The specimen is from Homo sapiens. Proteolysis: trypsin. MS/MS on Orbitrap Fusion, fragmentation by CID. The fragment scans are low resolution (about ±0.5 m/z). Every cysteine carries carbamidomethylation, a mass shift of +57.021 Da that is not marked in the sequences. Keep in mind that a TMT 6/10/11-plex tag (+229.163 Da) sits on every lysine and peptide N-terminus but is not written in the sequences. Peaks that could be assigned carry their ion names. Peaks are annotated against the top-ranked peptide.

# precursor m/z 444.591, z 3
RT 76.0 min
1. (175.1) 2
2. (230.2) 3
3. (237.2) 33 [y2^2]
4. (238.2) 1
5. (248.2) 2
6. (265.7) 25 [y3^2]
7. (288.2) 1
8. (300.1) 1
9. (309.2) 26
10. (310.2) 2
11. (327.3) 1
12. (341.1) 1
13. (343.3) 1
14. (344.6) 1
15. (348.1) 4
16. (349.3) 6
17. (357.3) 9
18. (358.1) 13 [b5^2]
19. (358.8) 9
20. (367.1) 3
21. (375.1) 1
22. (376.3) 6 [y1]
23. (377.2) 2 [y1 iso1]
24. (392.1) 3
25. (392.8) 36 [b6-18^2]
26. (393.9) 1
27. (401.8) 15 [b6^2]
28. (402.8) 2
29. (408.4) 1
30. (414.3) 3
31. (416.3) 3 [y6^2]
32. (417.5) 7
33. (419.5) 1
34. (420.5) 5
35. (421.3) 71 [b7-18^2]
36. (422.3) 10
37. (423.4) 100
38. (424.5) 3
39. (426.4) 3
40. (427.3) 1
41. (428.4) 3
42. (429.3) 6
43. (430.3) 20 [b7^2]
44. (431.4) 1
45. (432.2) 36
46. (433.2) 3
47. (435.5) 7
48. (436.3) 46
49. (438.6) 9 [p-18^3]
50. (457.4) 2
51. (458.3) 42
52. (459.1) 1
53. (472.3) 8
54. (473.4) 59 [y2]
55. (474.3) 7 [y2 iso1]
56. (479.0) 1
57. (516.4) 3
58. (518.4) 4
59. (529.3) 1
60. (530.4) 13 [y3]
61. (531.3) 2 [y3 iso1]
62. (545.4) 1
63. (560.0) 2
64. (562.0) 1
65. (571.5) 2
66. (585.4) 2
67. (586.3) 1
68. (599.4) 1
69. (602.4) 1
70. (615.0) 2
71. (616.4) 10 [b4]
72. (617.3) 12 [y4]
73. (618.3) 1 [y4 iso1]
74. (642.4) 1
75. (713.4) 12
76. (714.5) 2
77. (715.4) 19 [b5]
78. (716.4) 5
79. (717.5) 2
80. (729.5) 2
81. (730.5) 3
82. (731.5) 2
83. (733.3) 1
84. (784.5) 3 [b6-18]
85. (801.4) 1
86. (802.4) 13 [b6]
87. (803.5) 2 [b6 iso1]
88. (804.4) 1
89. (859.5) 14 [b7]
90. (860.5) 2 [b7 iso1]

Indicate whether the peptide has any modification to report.
None to report.

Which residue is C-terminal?
K, that is, lysine.

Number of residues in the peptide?
9 amino acid residues.

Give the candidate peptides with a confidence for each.
GDVDVSGPK, 99%